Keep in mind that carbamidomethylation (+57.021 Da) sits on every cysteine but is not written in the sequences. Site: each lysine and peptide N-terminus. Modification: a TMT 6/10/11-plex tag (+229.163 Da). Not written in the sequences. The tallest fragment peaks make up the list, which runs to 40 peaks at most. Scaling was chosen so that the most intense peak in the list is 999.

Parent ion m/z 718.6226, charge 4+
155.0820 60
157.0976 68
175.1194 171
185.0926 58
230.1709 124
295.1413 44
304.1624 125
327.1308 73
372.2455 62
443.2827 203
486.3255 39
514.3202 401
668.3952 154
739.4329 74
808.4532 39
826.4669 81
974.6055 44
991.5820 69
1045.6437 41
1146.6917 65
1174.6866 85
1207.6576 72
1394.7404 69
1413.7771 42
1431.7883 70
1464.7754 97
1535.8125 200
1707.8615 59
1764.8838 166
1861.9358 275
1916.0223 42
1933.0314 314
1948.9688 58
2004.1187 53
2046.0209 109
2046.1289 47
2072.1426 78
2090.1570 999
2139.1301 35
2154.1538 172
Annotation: internal-PG = 155.0820, internal-SP-28 = 157.0976, y1 = 175.1194, internal-SP = 185.0926, cleaved tag = 230.1709, internal-PGGD = 327.1308, b2 = 372.2455, b3 = 443.2827, a4 = 486.3255, b4 = 514.3202, b6 = 668.3952, b7 = 739.4329, b8-18 = 808.4532, b8 = 826.4669, y10 = 991.5820, y12 = 1207.6576, y14 = 1464.7754, y15 = 1535.8125, y17 = 1707.8615, y18 = 1764.8838, y19 = 1861.9358, y20 = 1948.9688, y21 = 2046.0209
Possible identities:
#1 AAAAPGASPSPGGDAAWSEAGPGPRPLAR (confidence 99%)
Formula: C122[13C]4H196N37[15N]O39
Calculated mass: 2870.4626 Da
Bonds covered: 15 of 28
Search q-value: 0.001
Order not shown by the fragments: A1-A2, P5-G6, G13-D14, A16-W17, S18-E19, A20-A28

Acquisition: Origin (species): Homo sapiens. Conditions of this sample: strain: iPSC line with NKX2-1 GFP and SFTPC tdTomato reporters; material: iPSC-derived alveolar epithelial type 2 cells; genotype: doxycycline-inducible KRAS G12D in AAVS1; extract: whole proteome; tmt mix: doxycycline vs vehicle. The digestion used trypsin. Instrument of acquisition: Q Exactive HF-X. Where isotope peaks gave a fragment's charge, it was converted to its singly charged m/z.